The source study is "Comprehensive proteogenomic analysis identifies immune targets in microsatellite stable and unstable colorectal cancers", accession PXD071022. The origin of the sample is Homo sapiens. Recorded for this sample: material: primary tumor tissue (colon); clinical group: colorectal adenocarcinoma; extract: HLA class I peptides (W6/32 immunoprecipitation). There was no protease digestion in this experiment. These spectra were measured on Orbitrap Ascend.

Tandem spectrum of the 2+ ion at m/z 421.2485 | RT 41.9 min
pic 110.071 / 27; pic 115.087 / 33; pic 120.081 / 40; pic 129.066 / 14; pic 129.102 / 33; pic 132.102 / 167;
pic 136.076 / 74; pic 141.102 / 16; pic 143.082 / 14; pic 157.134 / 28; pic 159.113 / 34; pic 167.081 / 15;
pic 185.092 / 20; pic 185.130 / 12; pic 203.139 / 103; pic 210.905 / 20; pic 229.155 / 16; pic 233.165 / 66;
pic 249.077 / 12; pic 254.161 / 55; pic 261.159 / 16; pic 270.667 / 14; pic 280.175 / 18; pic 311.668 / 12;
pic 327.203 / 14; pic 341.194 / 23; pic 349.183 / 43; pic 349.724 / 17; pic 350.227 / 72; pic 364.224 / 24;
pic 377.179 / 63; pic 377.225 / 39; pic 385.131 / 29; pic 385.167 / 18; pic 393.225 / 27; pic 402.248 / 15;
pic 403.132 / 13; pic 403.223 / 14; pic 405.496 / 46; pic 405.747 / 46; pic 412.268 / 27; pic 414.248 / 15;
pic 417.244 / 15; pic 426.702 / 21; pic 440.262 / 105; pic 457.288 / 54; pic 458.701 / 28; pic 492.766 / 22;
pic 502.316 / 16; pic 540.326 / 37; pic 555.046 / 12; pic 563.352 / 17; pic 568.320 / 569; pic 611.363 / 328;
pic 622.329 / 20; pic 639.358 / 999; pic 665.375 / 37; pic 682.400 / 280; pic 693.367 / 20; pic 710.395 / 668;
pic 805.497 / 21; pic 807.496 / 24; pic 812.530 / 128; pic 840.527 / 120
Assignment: RPSVQAAL, firm, 99%
Modified residues: none
Formula: C36H64N12O11
Error: +0.8 ppm
Intensity explained: 71%
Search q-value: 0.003
Protein match: Chromatin target of PRMT1 protein (CHTOP, Q9Y3Y2)
Observed mass: 840.482 Da
What each peak is:
pic 110.071 / 27 unknown; pic 115.087 / 33 int AA-CO; pic 120.081 / 40 unknown; pic 129.066 / 14 unknown; pic 129.102 / 33 unknown; pic 132.102 / 167 y1;
pic 136.076 / 74 unknown; pic 141.102 / 16 unknown; pic 143.082 / 14 int AA; pic 157.134 / 28 unknown; pic 159.113 / 34 unknown; pic 167.081 / 15 int PS-H2O;
pic 185.092 / 20 int PS; pic 185.130 / 12 y2-H2O; pic 203.139 / 103 y2; pic 210.905 / 20 unknown; pic 229.155 / 16 unknown; pic 233.165 / 66 unknown;
pic 249.077 / 12 unknown; pic 254.161 / 55 b2; pic 261.159 / 16 unknown; pic 270.667 / 14 unknown; pic 280.175 / 18 unknown; pic 311.668 / 12 b6-NH3^2+;
pic 327.203 / 14 unknown; pic 341.194 / 23 b3; pic 349.183 / 43 unknown; pic 349.724 / 17 unknown; pic 350.227 / 72 unknown; pic 364.224 / 24 unknown;
pic 377.179 / 63 unknown; pic 377.225 / 39 unknown; pic 385.131 / 29 unknown; pic 385.167 / 18 unknown; pic 393.225 / 27 unknown; pic 402.248 / 15 unknown;
pic 403.132 / 13 unknown; pic 403.223 / 14 unknown; pic 405.496 / 46 unknown; pic 405.747 / 46 unknown; pic 412.268 / 27 a4; pic 414.248 / 15 unknown;
pic 417.244 / 15 unknown; pic 426.702 / 21 unknown; pic 440.262 / 105 b4; pic 457.288 / 54 unknown; pic 458.701 / 28 unknown; pic 492.766 / 22 unknown;
pic 502.316 / 16 unknown; pic 540.326 / 37 a5; pic 555.046 / 12 unknown; pic 563.352 / 17 unknown; pic 568.320 / 569 b5; pic 611.363 / 328 a6;
pic 622.329 / 20 b6-NH3; pic 639.358 / 999 b6; pic 665.375 / 37 unknown; pic 682.400 / 280 a7; pic 693.367 / 20 b7-NH3; pic 710.395 / 668 b7;
pic 805.497 / 21 unknown; pic 807.496 / 24 unknown; pic 812.530 / 128 unknown; pic 840.527 / 120 unknown